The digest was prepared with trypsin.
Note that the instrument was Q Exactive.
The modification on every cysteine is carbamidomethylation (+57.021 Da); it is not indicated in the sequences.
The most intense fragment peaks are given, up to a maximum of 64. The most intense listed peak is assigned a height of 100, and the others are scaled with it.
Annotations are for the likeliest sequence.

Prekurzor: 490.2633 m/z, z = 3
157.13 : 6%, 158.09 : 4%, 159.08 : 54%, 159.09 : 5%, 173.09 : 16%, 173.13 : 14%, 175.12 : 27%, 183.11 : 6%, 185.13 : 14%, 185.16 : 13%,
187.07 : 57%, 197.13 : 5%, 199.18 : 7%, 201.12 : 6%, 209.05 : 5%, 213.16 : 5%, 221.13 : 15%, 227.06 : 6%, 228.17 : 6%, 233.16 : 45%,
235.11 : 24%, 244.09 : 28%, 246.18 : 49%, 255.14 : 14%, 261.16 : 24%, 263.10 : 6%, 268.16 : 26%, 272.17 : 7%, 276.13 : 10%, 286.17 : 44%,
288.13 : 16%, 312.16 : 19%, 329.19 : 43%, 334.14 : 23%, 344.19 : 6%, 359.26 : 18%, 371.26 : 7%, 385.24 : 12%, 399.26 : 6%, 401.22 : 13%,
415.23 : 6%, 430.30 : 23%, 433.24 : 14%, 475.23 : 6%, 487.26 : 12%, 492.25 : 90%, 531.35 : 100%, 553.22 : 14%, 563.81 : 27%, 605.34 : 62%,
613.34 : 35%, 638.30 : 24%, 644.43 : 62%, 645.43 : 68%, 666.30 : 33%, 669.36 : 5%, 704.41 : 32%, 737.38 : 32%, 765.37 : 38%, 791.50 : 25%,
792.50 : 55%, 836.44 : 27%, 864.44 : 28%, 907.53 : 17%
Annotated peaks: none
ID: not identified
Measured neutral mass: 1467.768 Da